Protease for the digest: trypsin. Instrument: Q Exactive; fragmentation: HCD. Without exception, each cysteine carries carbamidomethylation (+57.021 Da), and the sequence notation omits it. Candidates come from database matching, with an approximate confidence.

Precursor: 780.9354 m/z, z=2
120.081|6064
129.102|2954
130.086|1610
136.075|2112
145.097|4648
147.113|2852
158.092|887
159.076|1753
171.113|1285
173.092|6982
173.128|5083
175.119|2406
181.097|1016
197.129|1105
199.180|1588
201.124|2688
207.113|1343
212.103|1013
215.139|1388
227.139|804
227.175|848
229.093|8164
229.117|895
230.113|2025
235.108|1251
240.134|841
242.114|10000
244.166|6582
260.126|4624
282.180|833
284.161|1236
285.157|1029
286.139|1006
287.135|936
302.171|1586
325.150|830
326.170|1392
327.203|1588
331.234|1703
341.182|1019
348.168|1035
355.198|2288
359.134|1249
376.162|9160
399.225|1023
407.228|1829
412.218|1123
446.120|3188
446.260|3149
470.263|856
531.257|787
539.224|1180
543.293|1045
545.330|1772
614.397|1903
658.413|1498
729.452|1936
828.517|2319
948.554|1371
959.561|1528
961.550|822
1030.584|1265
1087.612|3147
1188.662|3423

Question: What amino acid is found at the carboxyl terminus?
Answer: K = lysine.

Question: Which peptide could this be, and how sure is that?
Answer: TASITGAMVALVDALK
Estimated confidence: 0.99
Alternative assignments: none in contention

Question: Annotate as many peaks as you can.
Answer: 129.102 [y1-H2O]; 130.086 [y1-NH3]; 145.097 [a2]; 147.113 [y1]; 173.092 [b2]; 212.103 [int TGA-H2O]; 230.113 [int TGA]; 242.114 [b3-H2O]; 260.126 [b3]; 284.161 [int SIT-H2O]; 286.139 [int VDA]; 302.171 [int SIT]; 331.234 [y3]; 355.198 [b4-H2O]; 399.225 [int ALVD]; 446.260 [y4]; 545.330 [y5]; 658.413 [y6]; 729.452 [y7]; 828.517 [y8]; 959.561 [y9]; 1030.584 [y10]; 1087.612 [y11]; 1188.662 [y12]

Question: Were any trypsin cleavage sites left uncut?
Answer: Missed cleavages: none.